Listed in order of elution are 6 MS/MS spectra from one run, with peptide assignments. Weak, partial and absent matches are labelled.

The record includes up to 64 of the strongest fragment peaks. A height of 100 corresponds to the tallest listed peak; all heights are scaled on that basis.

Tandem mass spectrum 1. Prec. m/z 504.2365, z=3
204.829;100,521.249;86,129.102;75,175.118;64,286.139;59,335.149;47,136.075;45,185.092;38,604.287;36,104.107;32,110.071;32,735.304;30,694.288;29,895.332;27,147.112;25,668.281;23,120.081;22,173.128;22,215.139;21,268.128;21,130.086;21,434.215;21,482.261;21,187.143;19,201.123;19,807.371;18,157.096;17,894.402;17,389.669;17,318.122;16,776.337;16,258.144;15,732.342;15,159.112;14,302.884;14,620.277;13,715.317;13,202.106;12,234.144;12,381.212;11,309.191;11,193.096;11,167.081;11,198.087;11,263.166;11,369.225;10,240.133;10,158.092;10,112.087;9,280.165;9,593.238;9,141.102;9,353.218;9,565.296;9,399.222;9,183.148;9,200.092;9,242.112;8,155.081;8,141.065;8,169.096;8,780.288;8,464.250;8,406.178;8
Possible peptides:
  (+26.02)-TGTLTTNQM(+15.99)SVC(+57.02)R 90%
Measured neutral mass: 1509.688 Da
Peak identities: R-NH3 immonium = 112.087 | a2 = 157.096 | y1-NH3 = 158.092 | b2-H2O = 167.081 | y1 = 175.118 | b2 = 185.092 | a3 = 258.144 | b3-H2O = 268.128 | b3 = 286.139 | y2-NH3 = 318.122 | y2 = 335.149 | b4-H2O = 381.212 | y6-H2O++ = 389.669 | b4 = 399.222 | y3 = 434.215 | b5-H2O = 482.261 | y4 = 521.249 | y5-CH4SO = 604.287 | y5 = 668.281 | y6-CH4SO = 732.342

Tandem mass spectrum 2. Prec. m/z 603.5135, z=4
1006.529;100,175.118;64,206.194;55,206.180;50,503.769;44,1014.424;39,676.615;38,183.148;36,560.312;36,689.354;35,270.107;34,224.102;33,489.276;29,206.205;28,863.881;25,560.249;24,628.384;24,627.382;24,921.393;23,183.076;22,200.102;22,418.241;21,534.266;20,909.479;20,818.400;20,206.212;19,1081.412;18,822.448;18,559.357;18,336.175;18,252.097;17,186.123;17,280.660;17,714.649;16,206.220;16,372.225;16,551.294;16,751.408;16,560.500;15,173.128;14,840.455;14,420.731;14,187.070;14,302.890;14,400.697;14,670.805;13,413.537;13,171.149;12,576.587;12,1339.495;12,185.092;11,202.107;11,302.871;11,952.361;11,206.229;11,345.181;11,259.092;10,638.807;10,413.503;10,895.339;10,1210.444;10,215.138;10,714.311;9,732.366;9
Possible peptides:
  DGPLGEDSERYDEEEEAAKDR as its M+1 isotope 99%
Chemical formula: C97H148N28O44 | Protein: Glycogen [starch] synthase, muscle (Gys1, Q9Z1E4) | Residues: 665-685 | Species: Mus musculus | Measured neutral mass: 2410.025 Da (M+1 peak)
Peak identities: y1 = 175.118 | b3-H2O = 252.097 | b3 = 270.107 | y5++ = 280.660 | y6-H2O++ = 336.175 | y6++ = 345.181 | y7-H2O++ = 400.697 | y3 = 418.241 | y4 = 489.276 | y19++++ = 560.249 | y5 = 560.312 | y19++++ M+1 = 560.500 | y17+++ = 676.615 | y6 = 689.354 | y18+++ = 714.311 | y18+++ M+1 = 714.649 | y7 = 818.400 | y14++ = 863.881 | y15++ = 921.393 | y17++ = 1014.424

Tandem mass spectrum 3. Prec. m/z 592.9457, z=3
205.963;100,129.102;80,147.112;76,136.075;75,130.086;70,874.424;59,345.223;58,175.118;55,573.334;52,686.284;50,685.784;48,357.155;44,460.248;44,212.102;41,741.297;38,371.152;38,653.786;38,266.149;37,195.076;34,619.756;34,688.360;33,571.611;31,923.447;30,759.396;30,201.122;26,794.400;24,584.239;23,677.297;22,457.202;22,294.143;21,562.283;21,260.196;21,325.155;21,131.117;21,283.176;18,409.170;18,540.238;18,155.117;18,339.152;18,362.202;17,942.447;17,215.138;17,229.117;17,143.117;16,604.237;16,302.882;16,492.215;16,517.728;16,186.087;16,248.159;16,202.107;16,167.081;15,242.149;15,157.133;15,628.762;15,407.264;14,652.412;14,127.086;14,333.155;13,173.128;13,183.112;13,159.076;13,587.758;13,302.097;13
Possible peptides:
  (+42.01)-REEM(+15.99)HLEDSANFIK 75%
Measured neutral mass: 1775.815 Da
Peak identities: y1-H2O = 129.102 | y1-NH3 = 130.086 | y1 = 147.112 | y2 = 260.196 | int ANF = 333.155 | b5++ = 371.152 | y3 = 407.264 | b3 = 457.202 | b7++ = 492.215 | b4-CH4SO = 540.238 | precursor-CH4SO+++ = 571.611 | b9-H2O++ = 584.239 | b4 = 604.237 | b10-H2O++ = 619.756 | b10++ = 628.762 | b5-CH4SO = 677.297 | b11++ = 685.784 | b11++ M+1 = 686.284 | b5 = 741.297 | y7 = 794.400 | y8 = 923.447

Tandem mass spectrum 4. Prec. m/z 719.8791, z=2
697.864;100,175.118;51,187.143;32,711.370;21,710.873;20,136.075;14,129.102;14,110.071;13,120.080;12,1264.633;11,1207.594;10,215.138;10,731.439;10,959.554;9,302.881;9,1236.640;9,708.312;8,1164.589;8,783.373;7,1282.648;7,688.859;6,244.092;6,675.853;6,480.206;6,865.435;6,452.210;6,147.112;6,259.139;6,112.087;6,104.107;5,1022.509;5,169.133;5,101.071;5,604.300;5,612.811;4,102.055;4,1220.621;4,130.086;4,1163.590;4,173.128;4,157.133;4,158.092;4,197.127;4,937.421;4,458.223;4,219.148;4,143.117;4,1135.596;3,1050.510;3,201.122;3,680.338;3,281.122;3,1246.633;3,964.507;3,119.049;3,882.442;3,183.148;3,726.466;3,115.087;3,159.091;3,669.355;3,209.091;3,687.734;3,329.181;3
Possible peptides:
  TINEVETQILTR + a sodium ion in place of a proton (+21.982 Da) (site open) 90%
Protein: Alpha-actinin-2 (Actn2, Q9JI91) | Residues: 734-745 | Species: Mus musculus | Measured neutral mass: 1437.744 Da
Peak identities: Q immonium = 101.071 | E immonium = 102.055 | R-NH3 immonium = 112.087 | y1-NH3 = 158.092 | y1 = 175.118 | a2 = 187.143 | b2-H2O = 197.127 | b2 = 215.138 | y2-NH3 = 259.139 | b3 = 329.181 | a4 = 452.210 | int VETQ = 458.223 | b4 = 480.206 | y10-NH3++ = 604.300 | y10++ = 612.811 | y11++ = 669.355 | b6 = 708.312 | precursor-H2O++ = 710.873 | precursor-NH3++ = 711.370 | y6 = 731.439 | b8 = 937.421 | y8 = 959.554 | a9 = 1022.509 | b9 = 1050.510 | a10 = 1135.596 | b10 = 1163.590 | y10-NH3 = 1207.594 | a11 = 1236.640 | b11-H2O = 1246.633 | b11 = 1264.633

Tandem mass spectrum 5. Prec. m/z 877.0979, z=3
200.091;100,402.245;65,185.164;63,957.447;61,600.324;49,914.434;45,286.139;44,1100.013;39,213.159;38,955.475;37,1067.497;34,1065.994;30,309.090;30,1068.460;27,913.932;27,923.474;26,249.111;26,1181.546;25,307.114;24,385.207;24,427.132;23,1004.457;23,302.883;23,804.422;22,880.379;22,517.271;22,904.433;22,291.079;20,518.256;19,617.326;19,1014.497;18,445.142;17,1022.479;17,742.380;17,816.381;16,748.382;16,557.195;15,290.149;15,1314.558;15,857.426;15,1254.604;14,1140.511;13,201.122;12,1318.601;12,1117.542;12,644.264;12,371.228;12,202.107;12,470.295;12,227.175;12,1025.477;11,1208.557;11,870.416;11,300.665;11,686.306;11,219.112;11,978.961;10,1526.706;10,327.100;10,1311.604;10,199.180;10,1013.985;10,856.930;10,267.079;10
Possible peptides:
  ISLTGVDDNTNWSYEKHWPRIP as its M+1 isotope 35%
Measured neutral mass: 2628.272 Da (M+1 peak)
Peak identities: b2 = 201.122 | y13++ = 857.426 | y14++ = 914.434

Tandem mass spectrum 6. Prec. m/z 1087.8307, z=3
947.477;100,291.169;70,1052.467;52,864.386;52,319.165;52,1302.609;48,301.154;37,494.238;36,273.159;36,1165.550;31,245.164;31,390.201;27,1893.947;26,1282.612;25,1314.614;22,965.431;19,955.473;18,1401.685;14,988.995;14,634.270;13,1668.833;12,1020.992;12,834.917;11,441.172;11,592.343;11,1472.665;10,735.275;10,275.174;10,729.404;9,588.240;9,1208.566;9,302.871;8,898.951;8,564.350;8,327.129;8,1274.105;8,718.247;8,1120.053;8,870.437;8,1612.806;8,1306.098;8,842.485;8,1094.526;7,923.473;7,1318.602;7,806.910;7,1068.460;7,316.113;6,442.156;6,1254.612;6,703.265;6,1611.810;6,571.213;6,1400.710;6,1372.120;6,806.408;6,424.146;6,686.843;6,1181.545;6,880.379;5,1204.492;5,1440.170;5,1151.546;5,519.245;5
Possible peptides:
  (+42.01)-IYAEDPDNNFM(+15.99)PGAGPLVHLSTPSADMSTR 80%
Measured neutral mass: 3260.470 Da
Peak identities: a2 = 291.169 | b2-H2O = 301.154 | int AED = 316.113 | b2 = 319.165 | int PDN = 327.129 | b3 = 390.201 | int PDNN = 441.172 | int DPDN = 442.156 | y4 = 494.238 | b4 = 519.245 | int PDNNF = 588.240 | b5 = 634.270 | int PDNNFM(+15.99) = 735.275 | y15++ = 806.408 | y15++ M+1 = 806.910 | y16++ = 834.917 | y8 = 864.386 | y17++ = 870.437 | y18++ = 898.951 | y19++ = 947.477 | y9 = 965.431 | y20-CH4SO++ = 988.995 | y20++ = 1020.992 | y10 = 1052.467 | y21++ = 1094.526 | y22++ = 1151.546 | y11 = 1165.550 | y23++ = 1208.566 | y25-CH4SO++ = 1282.612 | y12 = 1302.609 | y25-NH3++ = 1306.098 | y25++ = 1314.614 | b25-NH3++ = 1318.602 | y26++ = 1372.120 | y13 = 1401.685 | y15 = 1611.810 | y15 M+1 = 1612.806 | y16 = 1668.833 | y19 = 1893.947

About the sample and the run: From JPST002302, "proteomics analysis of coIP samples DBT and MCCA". organism=Mus musculus. Conditions of this sample: genotype: wild type; treatment: anti-MCCA antibody pull-down. The protease used was trypsin. Note that the data were acquired on Q Exactive with HCD fragmentation.